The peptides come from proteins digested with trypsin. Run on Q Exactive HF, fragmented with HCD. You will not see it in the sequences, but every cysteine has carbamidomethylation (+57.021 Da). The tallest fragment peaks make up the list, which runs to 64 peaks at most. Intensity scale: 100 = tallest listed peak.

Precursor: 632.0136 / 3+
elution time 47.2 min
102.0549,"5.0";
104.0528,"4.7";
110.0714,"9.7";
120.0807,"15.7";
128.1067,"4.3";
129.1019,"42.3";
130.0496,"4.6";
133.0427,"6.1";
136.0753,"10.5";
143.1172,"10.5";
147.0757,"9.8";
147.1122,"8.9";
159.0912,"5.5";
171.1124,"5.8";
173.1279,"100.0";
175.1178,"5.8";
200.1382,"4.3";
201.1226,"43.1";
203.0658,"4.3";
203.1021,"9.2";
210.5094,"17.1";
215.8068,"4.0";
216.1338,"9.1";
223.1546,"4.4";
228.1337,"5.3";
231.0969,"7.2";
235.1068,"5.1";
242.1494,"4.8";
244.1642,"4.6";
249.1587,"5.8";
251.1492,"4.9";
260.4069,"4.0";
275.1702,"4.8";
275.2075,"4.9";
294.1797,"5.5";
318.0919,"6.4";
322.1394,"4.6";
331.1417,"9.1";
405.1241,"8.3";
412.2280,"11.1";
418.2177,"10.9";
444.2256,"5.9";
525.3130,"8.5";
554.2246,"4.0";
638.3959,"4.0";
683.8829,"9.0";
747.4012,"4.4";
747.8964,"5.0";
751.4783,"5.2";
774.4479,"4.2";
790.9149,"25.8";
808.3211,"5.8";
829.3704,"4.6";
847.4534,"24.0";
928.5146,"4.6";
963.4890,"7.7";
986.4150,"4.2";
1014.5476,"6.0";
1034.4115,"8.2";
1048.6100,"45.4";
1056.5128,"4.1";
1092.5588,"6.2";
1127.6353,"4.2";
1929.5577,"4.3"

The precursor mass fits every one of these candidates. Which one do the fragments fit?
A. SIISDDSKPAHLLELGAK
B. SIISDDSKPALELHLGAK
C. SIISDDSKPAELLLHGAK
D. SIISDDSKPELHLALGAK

C
Looking at matched b and y ions, we get 7 for A, 9 for B, 11 for C and 7 for D.

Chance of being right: 0.99
Peaks accounted for:
m/z 102.0549: imm. E
m/z 110.0714: imm. H
m/z 129.1019: y1-18
m/z 147.1122: y1
m/z 173.1279: a2
m/z 200.1382: y2-18
m/z 201.1226: b2
m/z 203.0658: internal SD
m/z 216.1338: internal SK
m/z 223.1546: internal LH-28
m/z 251.1492: internal LH
m/z 275.1702: y3
m/z 318.0919: internal SDD
m/z 405.1241: internal SDDS
m/z 412.2280: y4
m/z 525.3130: y5
m/z 638.3959: y6
m/z 747.4012: y14^2
m/z 747.8964: y14^2 M+1
m/z 751.4783: y7
m/z 790.9149: y15^2
m/z 847.4534: y16^2
m/z 1048.6100: y10